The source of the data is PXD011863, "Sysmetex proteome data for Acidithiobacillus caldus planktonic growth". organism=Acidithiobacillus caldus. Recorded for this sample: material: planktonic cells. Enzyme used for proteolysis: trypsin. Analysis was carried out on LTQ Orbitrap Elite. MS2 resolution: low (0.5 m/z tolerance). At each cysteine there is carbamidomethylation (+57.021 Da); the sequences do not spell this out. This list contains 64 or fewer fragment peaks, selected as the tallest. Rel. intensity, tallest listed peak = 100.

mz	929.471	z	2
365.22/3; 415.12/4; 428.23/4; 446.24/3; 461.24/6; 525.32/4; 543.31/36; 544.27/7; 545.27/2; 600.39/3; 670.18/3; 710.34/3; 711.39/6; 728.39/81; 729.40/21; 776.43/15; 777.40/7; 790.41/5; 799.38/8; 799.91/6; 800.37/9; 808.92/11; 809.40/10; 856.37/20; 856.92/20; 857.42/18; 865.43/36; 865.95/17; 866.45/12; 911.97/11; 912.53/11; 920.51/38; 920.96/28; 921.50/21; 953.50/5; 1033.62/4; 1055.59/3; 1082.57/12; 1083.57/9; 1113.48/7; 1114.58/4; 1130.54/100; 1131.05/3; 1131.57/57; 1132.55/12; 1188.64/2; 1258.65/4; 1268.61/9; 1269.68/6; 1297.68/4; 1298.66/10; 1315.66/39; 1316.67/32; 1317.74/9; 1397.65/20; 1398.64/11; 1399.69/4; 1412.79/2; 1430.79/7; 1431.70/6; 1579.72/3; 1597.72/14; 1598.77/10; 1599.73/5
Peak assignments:
m/z 428.23: b_4
m/z 461.24: y_4
m/z 525.32: b_5-H2O
m/z 543.31: b_5
m/z 544.27: b_5 iso1
m/z 600.39: b_6
m/z 710.34: b_7-H2O
m/z 711.39: b_7-NH3
m/z 728.39: b_7
m/z 729.40: b_7 iso1
m/z 776.43: y_6
m/z 777.40: y_6 iso1
m/z 799.38: b_15++
m/z 808.92: y_15++
m/z 856.37: b_16++ or y_16-H2O++
m/z 865.43: y_16++ or b_9-NH3
m/z 920.51: parent-H2O++
m/z 953.50: b_10
m/z 1033.62: y_9
m/z 1082.57: b_11
m/z 1083.57: b_11 iso1
m/z 1113.48: y_10-NH3
m/z 1114.58: y_10-NH3 iso1
m/z 1130.54: y_10
m/z 1258.65: y_11
m/z 1268.61: b_12
m/z 1269.68: b_12 iso1
m/z 1297.68: y_12-H2O
m/z 1298.66: y_12-NH3
m/z 1315.66: y_12
m/z 1316.67: y_12 iso1
m/z 1397.65: b_13
m/z 1398.64: b_13 iso1
m/z 1412.79: y_13-H2O
m/z 1430.79: y_13
m/z 1431.70: y_13 iso1
m/z 1579.72: b_15-H2O
m/z 1597.72: b_15
Ranked matches:
- KLGEDGKPGAEWETVNK (0.99)
Modifications: none
Molecular formula: C81H128N22O28
Calculated mass: 1856.9268 Da
Explained intensity: 68%
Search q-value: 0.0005
From protein: Chaperone protein HtpG (htpG, A0A1E7YLV1)
Location: 213-229
Taxon: Acidithiobacillus caldus